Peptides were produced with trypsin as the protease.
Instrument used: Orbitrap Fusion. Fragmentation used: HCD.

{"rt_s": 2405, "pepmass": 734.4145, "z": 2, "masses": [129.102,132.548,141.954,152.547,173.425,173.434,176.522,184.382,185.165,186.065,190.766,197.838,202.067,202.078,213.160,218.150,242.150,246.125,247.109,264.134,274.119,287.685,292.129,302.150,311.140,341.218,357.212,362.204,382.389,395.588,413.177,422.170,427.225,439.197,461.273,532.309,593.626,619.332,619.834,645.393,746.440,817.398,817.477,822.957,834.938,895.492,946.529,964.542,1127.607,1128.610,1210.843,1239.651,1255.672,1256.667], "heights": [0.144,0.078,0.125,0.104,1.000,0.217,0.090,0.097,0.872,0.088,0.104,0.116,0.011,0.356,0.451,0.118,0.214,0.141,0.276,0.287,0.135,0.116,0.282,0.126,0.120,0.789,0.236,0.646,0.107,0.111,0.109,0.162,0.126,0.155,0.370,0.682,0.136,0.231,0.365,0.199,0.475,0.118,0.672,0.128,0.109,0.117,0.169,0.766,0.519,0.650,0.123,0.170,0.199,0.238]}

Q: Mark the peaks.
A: y2 +AK (218.150), y4 +SG (362.204), y5 +V (461.273), y6 +A (532.309), y7 +I (645.393), y8 +T (746.440), y9 +A (817.477), y10 +F (964.542), y11 +Y (1127.607), y12 +Q (1255.672), b2 +VI (213.160), b3 +Q (341.218), y1-H2O (129.102), y10-H2O (946.529), y12-H2O++ (619.332), a2 (185.165), int(IQ) (242.150), int(QY-CO) (264.134), int(QY) (292.129), int(YF) (311.140), int(ATIA) (357.212), int(QYF) (439.197), y11 M+1 (1128.610), y12 M+1 (1256.667)

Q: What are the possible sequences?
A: VIQYFATIAVSGAK, very high

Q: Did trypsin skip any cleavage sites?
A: Zero missed sites.